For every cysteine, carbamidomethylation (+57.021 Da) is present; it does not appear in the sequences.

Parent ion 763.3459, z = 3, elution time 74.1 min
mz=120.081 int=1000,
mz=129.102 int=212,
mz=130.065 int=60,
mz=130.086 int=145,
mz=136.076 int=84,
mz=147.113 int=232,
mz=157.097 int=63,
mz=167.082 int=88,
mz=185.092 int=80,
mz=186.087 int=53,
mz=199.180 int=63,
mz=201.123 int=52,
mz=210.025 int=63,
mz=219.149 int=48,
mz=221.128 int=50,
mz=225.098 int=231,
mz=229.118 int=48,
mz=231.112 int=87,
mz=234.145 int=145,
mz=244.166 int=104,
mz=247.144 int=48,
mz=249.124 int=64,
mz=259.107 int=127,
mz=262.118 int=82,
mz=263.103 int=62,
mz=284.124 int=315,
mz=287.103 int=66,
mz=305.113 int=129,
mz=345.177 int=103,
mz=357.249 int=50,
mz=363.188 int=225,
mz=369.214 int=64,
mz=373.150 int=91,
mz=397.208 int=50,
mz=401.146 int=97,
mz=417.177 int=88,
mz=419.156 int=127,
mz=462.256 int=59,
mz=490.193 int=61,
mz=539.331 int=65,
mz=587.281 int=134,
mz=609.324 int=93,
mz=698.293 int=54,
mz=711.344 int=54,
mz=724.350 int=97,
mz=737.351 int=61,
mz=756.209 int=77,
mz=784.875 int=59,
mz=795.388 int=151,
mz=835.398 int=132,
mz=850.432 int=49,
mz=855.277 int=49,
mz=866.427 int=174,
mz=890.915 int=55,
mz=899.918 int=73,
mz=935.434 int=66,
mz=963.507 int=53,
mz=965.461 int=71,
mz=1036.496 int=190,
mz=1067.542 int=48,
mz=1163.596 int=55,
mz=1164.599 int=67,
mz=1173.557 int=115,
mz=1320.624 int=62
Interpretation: [Formyl]-EFNAETFTFHADICTLSEK
Reliability: 85%
Formula: C101H146N24O35S | Calculated monoisotopic mass: 2287.0103 Da | Precursor mass error: +2.4 ppm | Matched intensity: 57% | Backbone bonds with an ion: 14 of 18 | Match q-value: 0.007 | Protein match: Albumin (ALB, P02768) | Location: 525-543 | Taxon: Homo sapiens | Measured neutral mass: 2287.016 Da
Peaks accounted for: Imm-F 120.081, y1-H2O 129.102, y1-NH3 130.086, y1 147.113, internal NA 186.087, internal LS 201.123, internal TF-CO 221.128, internal DI 229.118, internal TF-H2O 231.112, internal TF 249.124, internal FN 262.118, b2-H2O 287.103, b2 305.113, y3-H2O 345.177, y3 363.188, b3-H2O 401.146, b3 419.156, b4 490.193, y10++ 587.281, y12++ 711.344, y6 737.351, y13++ 784.875, y14++ 835.398, y7 850.432, y15-H2O++ 890.915, y15++ 899.918, y16++ 935.434, y8 965.461, y9 1036.496, y10 1173.557, y11 1320.624

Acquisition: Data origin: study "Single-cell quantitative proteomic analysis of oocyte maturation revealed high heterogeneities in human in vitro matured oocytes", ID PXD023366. The biological source of the sample is Homo sapiens. Single-cell label-free proteomics compared human oocytes at the germinal vesicle (immature) stage with metaphase II oocytes matured in vitro or in vivo, to describe protein changes during maturation and heterogeneity of in vitro matured oocytes. Several oocytes were often taken from the same donor. Sample details: material: oocyte (single cell); time: metaphase II; treatment: in vivo maturation. The protease used was trypsin. Spectra from Q Exactive HF, fragmentation method HCD.